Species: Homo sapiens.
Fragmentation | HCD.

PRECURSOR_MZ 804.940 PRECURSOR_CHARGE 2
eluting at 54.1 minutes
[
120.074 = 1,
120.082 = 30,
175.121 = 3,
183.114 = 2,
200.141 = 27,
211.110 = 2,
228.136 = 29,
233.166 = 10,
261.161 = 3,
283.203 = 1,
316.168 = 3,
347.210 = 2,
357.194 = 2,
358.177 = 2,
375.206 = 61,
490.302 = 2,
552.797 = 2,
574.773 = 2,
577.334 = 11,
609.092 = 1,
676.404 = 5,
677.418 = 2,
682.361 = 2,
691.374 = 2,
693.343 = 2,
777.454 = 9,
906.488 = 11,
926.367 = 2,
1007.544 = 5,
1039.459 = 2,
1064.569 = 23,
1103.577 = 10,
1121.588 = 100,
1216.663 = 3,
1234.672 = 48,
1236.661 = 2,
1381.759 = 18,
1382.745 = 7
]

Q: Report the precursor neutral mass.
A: 1607.865 Da, which is the difference m/z − 1.00728 multiplied by 2.

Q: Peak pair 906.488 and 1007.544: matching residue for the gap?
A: Gap 101.056: threonine (T), residue mass 101.048.

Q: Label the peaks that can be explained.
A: {"y1": 175.121, "y4": 490.302, "y5": 577.334, "y6": 676.404, "y7": 777.454, "y8": 906.488, "y9": 1007.544, "y10": 1064.569, "y11": 1121.588, "y12": 1234.672, "y13^2+": 691.374, "b2": 228.136, "b3": 375.206, "y11-H2O": 1103.577, "y12-H2O": 1216.663, "b2-NH3": 211.110, "b3-H2O": 357.194, "b3-NH3": 358.177, "a2": 200.141, "a3": 347.210, "LF-CO internal": 233.166, "LF internal": 261.161, "immonium F": 120.082}

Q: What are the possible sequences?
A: NLFIGGTETVSTTLR (prob. 0.99)